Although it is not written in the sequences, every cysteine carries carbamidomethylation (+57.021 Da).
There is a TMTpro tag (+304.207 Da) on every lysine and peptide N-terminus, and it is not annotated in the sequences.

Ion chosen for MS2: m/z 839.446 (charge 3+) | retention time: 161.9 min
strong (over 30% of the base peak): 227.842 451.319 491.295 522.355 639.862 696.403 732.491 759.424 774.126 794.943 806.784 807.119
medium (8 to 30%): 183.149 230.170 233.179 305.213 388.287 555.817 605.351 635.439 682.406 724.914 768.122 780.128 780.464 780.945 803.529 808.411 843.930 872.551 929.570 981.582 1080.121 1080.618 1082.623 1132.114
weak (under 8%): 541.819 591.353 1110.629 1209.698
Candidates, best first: {"KEDEVS(ph)IGS(ph)APLAK": "99%"}
Chemical formula: C86[13C]21H183N19[15N]6O38P2
Bonds covered: 8 of 13
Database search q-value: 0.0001
Source protein: Intermembrane lipid transfer protein VPS13B (VPS13B, Q7Z7G8)
Precursor neutral mass: 2515.316 Da
Annotated peaks: 451.319 y(1); 522.355 y(2); 635.439 y(3); 732.491 y(4); 803.529 y(5); 981.582 b(3); 491.295 b(3)^2+; 1110.629 b(4); 555.817 b(4)^2+; 1209.698 b(5); 605.351 b(5)^2+; 872.551 y(6)-H3PO4; 929.570 y(7)-H3PO4; 639.862 b(6)-H3PO4^2+; 696.403 b(7)-H3PO4^2+; 724.914 b(8)-H3PO4^2+; 808.411 b(9)-H3PO4^2+; 843.930 b(10)-H3PO4^2+; 1082.623 a(4); 806.784 precursor-H3PO4^3+; 305.213 cleaved tag; 807.119 precursor-H3PO4^3+ 13C

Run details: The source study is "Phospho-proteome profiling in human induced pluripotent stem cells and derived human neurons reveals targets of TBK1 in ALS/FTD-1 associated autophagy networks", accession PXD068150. Species of origin: Homo sapiens. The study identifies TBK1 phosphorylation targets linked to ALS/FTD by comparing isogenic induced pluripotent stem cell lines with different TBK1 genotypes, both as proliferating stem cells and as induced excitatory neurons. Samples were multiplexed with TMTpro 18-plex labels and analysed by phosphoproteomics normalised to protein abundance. The proteins underwent trypsin digestion. Fragmentation method: HCD.